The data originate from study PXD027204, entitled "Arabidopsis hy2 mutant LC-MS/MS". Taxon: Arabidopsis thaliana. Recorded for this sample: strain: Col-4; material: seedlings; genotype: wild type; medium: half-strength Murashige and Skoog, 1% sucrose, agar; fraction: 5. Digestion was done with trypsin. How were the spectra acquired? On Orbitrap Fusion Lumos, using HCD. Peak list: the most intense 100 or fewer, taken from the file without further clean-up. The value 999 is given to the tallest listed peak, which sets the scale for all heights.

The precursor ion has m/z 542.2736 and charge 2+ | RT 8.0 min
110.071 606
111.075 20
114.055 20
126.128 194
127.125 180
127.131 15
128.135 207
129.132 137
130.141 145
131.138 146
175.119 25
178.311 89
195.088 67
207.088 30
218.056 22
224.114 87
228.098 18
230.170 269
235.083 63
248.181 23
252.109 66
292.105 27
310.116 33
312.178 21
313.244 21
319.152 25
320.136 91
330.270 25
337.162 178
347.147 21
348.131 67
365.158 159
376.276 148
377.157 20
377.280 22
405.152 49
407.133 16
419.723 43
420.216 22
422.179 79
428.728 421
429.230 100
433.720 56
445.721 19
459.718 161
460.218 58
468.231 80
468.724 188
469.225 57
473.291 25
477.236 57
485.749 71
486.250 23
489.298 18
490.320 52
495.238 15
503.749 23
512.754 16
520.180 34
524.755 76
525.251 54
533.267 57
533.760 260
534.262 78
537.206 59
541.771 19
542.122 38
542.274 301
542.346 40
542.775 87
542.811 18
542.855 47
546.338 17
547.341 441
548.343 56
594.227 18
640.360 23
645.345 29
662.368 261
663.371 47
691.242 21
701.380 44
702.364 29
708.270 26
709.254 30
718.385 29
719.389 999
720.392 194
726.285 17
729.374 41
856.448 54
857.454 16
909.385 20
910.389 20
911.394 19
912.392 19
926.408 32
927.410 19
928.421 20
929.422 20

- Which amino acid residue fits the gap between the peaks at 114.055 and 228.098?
  Gap 114.043: asparagine (N), residue mass 114.043.

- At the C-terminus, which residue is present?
  K, that is, lysine.

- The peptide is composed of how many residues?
  8 amino acid residues.

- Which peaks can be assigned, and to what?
  376.28 -> y1 +K(tmt), 490.32 -> y2 +N, 547.34 -> y3 +G, 662.37 -> y4 +D, 719.39 -> y5 +G, 856.45 -> y6 +H, 428.73 -> y6^2, 485.75 -> y7^2 +N, 114.06 -> b1 +(ac)-A, 228.10 -> b2 +N, 365.16 -> b3 +H, 422.18 -> b4 +G, 537.21 -> b5 +D, 594.23 -> b6 +G, 708.27 -> b7 +N, 473.29 -> y2-NH3, 645.35 -> y4-NH3, 701.38 -> y5-H2O, 702.36 -> y5-NH3, 419.72 -> y6-H2O^2, 420.22 -> y6-NH3^2, 477.24 -> y7-NH3^2, 347.15 -> b3-H2O, 348.13 -> b3-NH3, 405.15 -> b4-NH3, 520.18 -> b5-NH3, 691.24 -> b7-NH3, 337.16 -> a3, 533.27 -> prec-H2O^2, 533.76 -> prec-NH3^2, 542.27 -> prec^2, 195.09 -> HG internal, 224.11 -> NH-CO internal, 252.11 -> NH internal, 310.12 -> HGD internal, 110.07 -> imm. H, 230.17 -> whole tag, 126.13 -> reporter ion, 127.13 -> reporter ion, 127.13 -> reporter ion, 128.14 -> reporter ion, 129.13 -> reporter ion, 130.14 -> reporter ion, 131.14 -> reporter ion, 111.08 -> imm. H iso1, 377.28 -> y1 iso1, 429.23 -> y6^2 iso1, 486.25 -> y7^2 iso1, 534.26 -> prec-NH3^2 iso1, 542.78 -> prec^2 iso1, 548.34 -> y3 iso1, 663.37 -> y4 iso1, 720.39 -> y5 iso1, 857.45 -> y6 iso1

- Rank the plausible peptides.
  (ac)-ANHGDGNK(tmt) [0.99]

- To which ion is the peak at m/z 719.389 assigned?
  mz=719.389; ion=y5; description=the last 5 residues (GDGNK), charge 1+

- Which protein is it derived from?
  Uncharacterized protein (AXX17_At3g44550, A0A178V8C7), residues 11 to 18; number of other genes with the same peptide: 5.

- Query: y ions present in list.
  y1, y2, y3, y4, y5, y6 and y7.

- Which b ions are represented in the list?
  b1, b2, b3, b4, b5, b6 and b7.